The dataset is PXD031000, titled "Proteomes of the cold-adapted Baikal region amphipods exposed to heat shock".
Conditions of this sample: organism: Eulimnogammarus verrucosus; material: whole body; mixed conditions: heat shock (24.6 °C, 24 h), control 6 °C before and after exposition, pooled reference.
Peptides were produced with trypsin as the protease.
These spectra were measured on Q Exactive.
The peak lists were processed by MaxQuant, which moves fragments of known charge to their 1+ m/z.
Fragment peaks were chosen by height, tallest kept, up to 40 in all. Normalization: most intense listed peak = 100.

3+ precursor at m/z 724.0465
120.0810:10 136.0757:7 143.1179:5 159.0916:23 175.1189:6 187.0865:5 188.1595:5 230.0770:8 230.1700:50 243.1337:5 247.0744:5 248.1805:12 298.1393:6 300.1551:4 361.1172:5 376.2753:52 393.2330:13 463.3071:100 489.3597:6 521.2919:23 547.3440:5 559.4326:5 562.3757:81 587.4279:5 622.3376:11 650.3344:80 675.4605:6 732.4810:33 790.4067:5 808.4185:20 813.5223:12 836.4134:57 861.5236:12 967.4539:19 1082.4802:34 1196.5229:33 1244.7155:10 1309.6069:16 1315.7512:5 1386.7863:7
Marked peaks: imm Y 136.0757 | imm W 159.0916 | int(DN) 230.0770 | tag ion 230.1700 | int(LE) 243.1337 | int(MD) 247.0744 | int(LEG) 300.1551 | int(MDN) 361.1172 | y_1+ 376.2753 | b_1+ 393.2330 | y_2+ 463.3071 | b_2+ 521.2919 | y_3+ 562.3757 | a_3+ 622.3376 | b_3+ 650.3344 | y_4+ 675.4605 | y_5+ 732.4810 | a_4+ 808.4185 | b_4+ 836.4134 | y_6+ 861.5236 | b_5+ 967.4539 | b_6+ 1082.4802 | b_7+ 1196.5229 | b_8+ 1309.6069
Match: [TMT6plex]-YQEWMDNLEGIVSK[TMT6plex]
Certainty: 99%
Other contenders: none close
PTMs: a TMT 6/10/11-plex tag on the N-terminus and a TMT 6/10/11-plex tag on K14
Precursor error: -0.2 ppm
Intensity explained: 87%
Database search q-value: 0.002
Precursor neutral mass: 2169.118 Da
Residues whose order the peaks leave open: none